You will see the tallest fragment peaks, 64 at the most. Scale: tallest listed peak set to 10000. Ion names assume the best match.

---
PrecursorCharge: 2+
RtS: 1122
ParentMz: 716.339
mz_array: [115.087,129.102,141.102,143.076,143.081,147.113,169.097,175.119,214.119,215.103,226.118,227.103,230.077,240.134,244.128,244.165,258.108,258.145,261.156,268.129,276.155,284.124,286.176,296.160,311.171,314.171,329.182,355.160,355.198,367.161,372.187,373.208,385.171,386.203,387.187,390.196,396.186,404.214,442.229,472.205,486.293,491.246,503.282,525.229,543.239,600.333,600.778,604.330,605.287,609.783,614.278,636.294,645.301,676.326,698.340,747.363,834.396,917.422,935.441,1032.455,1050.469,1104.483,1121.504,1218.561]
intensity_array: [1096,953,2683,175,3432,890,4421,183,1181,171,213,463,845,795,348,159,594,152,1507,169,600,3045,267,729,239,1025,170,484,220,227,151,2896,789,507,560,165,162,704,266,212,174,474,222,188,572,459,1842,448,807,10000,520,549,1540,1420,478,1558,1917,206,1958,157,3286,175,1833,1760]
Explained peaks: 147.113: y1 +K | 261.156: y2 +N | 390.196: y3 +E | 491.246: y4 +T | 605.287: y5 +N | 676.326: y6 +A | 747.363: y7 +A | 834.396: y8 +S | 935.441: y9 +T | 1050.469: y10 +D | 1121.504: y11 +A | 1218.561: y12 +P | 609.783: y12++ | 645.301: y13++ +A | 143.081: b2 +AA | 214.119: b3 +A | 311.171: b4 +P | 129.102: y1-H2O | 244.128: y2-NH3 | 372.187: y3-H2O | 1032.455: y10-H2O | 1104.483: y11-NH3 | 600.778: y12-H2O++ | 636.294: y13-H2O++ | 115.087: a2 | 141.102: internal AP-CO | 169.097: internal AP | 240.134: internal AAP | 284.124: internal PAD | 355.160: internal APAD | 385.171: internal PADT | 472.205: internal PADTS | 543.239: internal PADTSA
ID: AAAPADTSAANTENK
How sure: very high
Other contenders: none close
Modified residues: none; Molecular formula: C57H94N18O25; Cleavages seen: 13 of 14; Protein match: ACB domain-containing protein (PLOB_00040790, A0ABN8PDT1); Position in protein: 139-153; Residues whose order the peaks leave open: none

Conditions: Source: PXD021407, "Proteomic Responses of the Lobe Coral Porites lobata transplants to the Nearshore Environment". The sample under study is from Porites lobata. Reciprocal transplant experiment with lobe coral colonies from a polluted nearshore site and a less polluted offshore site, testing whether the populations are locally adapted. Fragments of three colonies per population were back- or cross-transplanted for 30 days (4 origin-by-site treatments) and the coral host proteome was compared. Experimental condition: material: coral fragment; extract: host S9 post-mitochondrial protein fraction, tryptic digest. Proteolysis: trypsin. MS instrument: Q Exactive | fragmentation: HCD.